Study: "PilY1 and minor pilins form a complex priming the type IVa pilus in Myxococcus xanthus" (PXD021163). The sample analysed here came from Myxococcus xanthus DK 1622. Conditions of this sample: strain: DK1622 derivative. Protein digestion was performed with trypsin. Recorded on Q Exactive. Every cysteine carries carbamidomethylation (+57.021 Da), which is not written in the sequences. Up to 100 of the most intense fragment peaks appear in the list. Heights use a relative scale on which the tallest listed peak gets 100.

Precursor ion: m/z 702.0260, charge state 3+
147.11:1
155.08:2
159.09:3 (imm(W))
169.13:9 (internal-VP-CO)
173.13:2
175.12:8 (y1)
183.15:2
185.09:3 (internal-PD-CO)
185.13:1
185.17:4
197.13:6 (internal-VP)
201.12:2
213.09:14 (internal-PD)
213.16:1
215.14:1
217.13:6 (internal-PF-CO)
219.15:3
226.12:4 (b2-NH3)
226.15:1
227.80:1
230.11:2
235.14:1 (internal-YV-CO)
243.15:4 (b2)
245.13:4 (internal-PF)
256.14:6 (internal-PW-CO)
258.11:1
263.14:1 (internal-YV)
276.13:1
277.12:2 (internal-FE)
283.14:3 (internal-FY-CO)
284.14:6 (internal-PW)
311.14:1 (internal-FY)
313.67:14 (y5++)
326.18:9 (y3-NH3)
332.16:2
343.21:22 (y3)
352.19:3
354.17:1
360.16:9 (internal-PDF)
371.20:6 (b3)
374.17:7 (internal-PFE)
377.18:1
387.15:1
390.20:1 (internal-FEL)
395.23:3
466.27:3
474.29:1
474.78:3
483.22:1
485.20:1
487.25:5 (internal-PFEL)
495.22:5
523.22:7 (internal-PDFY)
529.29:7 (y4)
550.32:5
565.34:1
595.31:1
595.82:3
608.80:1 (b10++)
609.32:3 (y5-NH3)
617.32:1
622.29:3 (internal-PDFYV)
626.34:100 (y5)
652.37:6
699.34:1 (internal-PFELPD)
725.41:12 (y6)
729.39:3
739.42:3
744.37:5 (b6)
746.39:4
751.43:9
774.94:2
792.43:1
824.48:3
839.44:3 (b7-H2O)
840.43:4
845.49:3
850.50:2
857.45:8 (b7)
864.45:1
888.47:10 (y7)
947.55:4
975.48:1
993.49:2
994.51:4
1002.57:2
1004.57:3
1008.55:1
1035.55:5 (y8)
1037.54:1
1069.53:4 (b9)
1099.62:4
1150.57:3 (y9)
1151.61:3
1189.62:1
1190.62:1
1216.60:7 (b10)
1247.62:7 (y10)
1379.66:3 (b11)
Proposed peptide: NKQPFELPDFYVPWPAR (confidence 99%)
Modified residues: none
Mass error: -0.8 ppm
Matched intensity: 72%
Backbone bonds with an ion: 12 of 16
From protein: Terpene synthase (MXAN_6247, Q1CYZ7)
Species: Myxococcus xanthus
Precursor neutral mass: 2103.056 Da
Residues whose order the peaks leave open: N1-K2, P4-E6, P15-A16